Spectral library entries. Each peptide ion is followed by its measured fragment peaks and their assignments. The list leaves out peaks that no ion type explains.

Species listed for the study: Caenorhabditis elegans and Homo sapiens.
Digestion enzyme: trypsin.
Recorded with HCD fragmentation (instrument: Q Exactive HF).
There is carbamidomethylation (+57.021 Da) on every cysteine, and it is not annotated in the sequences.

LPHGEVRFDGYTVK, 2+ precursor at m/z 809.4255
120.081 143 "imm(F)", 129.102 612 "y1-18", 130.087 525 "y1-17", 136.076 173 "imm(Y)", 147.113 999 "y1"
183.150 236 "a2", 211.144 193 "b2", 246.181 294 "y2", 330.192 141 "b3-18", 347.230 118 "y3"
348.200 171 "b3", 567.314 183 "y5", 598.307 169 "y10-18(2+)", 636.308 115 "b11(2+)", 695.848 163 "y12-17(2+)"
704.356 632 "y12(2+)", 752.883 403 "y13(2+)", 1051.535 142 "b9", 1270.643 304 "y11", 1407.693 219 "y12"
Match probability: 99%